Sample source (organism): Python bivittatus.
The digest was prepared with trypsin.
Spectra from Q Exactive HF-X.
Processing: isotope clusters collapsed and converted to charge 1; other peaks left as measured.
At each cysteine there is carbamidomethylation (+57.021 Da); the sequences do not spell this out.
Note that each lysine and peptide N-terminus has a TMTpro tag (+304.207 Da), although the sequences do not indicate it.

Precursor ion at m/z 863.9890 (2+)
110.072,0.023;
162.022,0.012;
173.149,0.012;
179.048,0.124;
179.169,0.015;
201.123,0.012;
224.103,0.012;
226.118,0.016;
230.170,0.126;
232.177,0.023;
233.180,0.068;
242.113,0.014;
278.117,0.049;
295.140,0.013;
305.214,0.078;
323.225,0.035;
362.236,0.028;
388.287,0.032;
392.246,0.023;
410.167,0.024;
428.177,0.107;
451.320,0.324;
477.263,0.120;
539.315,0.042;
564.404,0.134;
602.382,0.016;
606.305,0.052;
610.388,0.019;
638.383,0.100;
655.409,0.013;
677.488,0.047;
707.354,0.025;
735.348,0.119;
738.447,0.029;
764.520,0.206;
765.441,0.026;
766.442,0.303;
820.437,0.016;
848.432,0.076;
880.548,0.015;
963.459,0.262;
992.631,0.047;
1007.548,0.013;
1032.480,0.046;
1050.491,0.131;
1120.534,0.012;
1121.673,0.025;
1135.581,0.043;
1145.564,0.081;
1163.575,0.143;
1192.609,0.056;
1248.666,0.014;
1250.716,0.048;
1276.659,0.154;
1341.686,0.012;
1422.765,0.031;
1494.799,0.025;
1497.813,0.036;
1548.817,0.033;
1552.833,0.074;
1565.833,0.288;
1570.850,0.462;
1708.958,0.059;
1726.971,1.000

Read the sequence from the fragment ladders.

Precursor m/z = 863.9890, charge = 2+, neutral mass = 1725.963 Da.

The y ladder begins at 19.018 (water plus a proton) and is read from the C-terminus:
y1 451.320: +432.302 = K(+304.21)
y2 564.404: +113.084 = L/I
y3 677.488: +113.084 = L/I
y4 764.520: +87.032 = S
y6 992.631: +228.111 = a gap that fits D + L/I, or E + V, or M + P (order open)
y7 1121.673: +129.042 = E
y8 1250.716: +129.043 = E
Subtracting the last y ion from MH+: 476.25 = a gap that fits D + G, after taking off the terminal +304.21 (order open)

We read the b series from the N-terminus, starting from a proton (1.007):
b1 362.236: +361.229 = G with the terminal +304.21
b2 477.263: +115.027 = D
b3 606.305: +129.042 = E
b4 735.348: +129.043 = E
b5 848.432: +113.084 = L/I
b6 963.459: +115.027 = D
b7 1050.491: +87.032 = S
b8 1163.575: +113.084 = L/I
b9 1276.659: +113.084 = L/I
From the last b ion to the whole peptide (MH+ - H2O): 432.30 = K(+304.21)

GDEELDSLIK matches; calculated mass 1725.965 Da. Caveat: nothing in these steps tells L from I.

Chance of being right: 99%
Fragment assignments:
- 305.214: tag ion
- 362.236: b_1
- 451.320: y_1
- 477.263: b_2
- 564.404: y_2
- 606.305: b_3
- 677.488: y_3
- 707.354: a_4
- 735.348: b_4
- 764.520: y_4
- 820.437: a_5
- 848.432: b_5
- 963.459: b_6
- 992.631: y_6
- 1032.480: b_7-H2O
- 1050.491: b_7
- 1121.673: y_7
- 1135.581: a_8
- 1145.564: b_8-H2O
- 1163.575: b_8
- 1248.666: a_9
- 1250.716: y_8
- 1276.659: b_9
- 1726.971: p